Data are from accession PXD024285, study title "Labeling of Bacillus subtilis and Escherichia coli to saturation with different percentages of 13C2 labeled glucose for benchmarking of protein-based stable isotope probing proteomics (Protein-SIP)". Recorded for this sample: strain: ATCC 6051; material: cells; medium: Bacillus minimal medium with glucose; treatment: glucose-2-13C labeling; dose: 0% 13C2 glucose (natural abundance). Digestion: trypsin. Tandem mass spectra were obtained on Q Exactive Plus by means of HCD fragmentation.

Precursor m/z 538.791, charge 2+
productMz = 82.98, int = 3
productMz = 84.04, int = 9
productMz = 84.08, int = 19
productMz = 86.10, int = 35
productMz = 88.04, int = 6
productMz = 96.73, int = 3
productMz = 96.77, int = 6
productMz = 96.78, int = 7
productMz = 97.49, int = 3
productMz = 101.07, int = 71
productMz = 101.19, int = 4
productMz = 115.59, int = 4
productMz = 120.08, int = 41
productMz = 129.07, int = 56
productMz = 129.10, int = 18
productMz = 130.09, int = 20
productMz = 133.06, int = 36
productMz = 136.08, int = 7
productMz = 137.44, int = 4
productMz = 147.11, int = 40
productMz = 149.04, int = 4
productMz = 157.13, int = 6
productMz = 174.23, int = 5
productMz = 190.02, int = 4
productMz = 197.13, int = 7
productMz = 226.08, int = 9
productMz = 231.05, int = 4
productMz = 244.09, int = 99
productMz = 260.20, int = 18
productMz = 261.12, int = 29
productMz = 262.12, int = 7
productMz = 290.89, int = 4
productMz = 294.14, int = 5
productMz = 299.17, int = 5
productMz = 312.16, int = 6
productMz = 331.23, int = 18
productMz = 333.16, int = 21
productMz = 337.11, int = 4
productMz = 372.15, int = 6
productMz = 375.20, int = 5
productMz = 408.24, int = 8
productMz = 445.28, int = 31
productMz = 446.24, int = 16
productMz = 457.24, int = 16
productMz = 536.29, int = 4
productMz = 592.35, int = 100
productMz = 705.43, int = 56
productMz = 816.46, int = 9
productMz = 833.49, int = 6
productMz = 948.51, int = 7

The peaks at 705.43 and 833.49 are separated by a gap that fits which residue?
The two peaks differ by 128.06; this matches glutamine (Q), residue mass 128.06.

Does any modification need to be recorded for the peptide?
No, nothing to report.

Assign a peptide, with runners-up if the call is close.
GADQIFNALK - confident

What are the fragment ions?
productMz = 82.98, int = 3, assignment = n/a
productMz = 84.04, int = 9, assignment = Q-NH3 immonium
productMz = 84.08, int = 19, assignment = K-NH3 immonium
productMz = 86.10, int = 35, assignment = L/I immonium
productMz = 88.04, int = 6, assignment = D immonium
productMz = 96.73, int = 3, assignment = n/a
productMz = 96.77, int = 6, assignment = n/a
productMz = 96.78, int = 7, assignment = n/a
productMz = 97.49, int = 3, assignment = n/a
productMz = 101.07, int = 71, assignment = a2
productMz = 101.19, int = 4, assignment = n/a
productMz = 115.59, int = 4, assignment = n/a
productMz = 120.08, int = 41, assignment = F immonium
productMz = 129.07, int = 56, assignment = b2
productMz = 129.10, int = 18, assignment = y1-H2O
productMz = 130.09, int = 20, assignment = y1-NH3
productMz = 133.06, int = 36, assignment = n/a
productMz = 136.08, int = 7, assignment = n/a
productMz = 137.44, int = 4, assignment = n/a
productMz = 147.11, int = 40, assignment = y1
productMz = 149.04, int = 4, assignment = n/a
productMz = 157.13, int = 6, assignment = n/a
productMz = 174.23, int = 5, assignment = n/a
productMz = 190.02, int = 4, assignment = n/a
productMz = 197.13, int = 7, assignment = n/a
productMz = 226.08, int = 9, assignment = b3-H2O
productMz = 231.05, int = 4, assignment = n/a
productMz = 244.09, int = 99, assignment = b3
productMz = 260.20, int = 18, assignment = y2
productMz = 261.12, int = 29, assignment = n/a
productMz = 262.12, int = 7, assignment = int(FN)
productMz = 290.89, int = 4, assignment = n/a
productMz = 294.14, int = 5, assignment = n/a
productMz = 299.17, int = 5, assignment = int(NAL)
productMz = 312.16, int = 6, assignment = n/a
productMz = 331.23, int = 18, assignment = y3
productMz = 333.16, int = 21, assignment = int(FNA)
productMz = 337.11, int = 4, assignment = n/a
productMz = 372.15, int = 6, assignment = b4
productMz = 375.20, int = 5, assignment = int(IFN)
productMz = 408.24, int = 8, assignment = n/a
productMz = 445.28, int = 31, assignment = y4
productMz = 446.24, int = 16, assignment = int(IFNA)
productMz = 457.24, int = 16, assignment = n/a
productMz = 536.29, int = 4, assignment = n/a
productMz = 592.35, int = 100, assignment = y5
productMz = 705.43, int = 56, assignment = y6
productMz = 816.46, int = 9, assignment = y7-NH3
productMz = 833.49, int = 6, assignment = y7
productMz = 948.51, int = 7, assignment = n/a

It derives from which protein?
ATP-dependent zinc metalloprotease FtsH (ftsH, P37476, Bacillus subtilis), residues 85 to 94.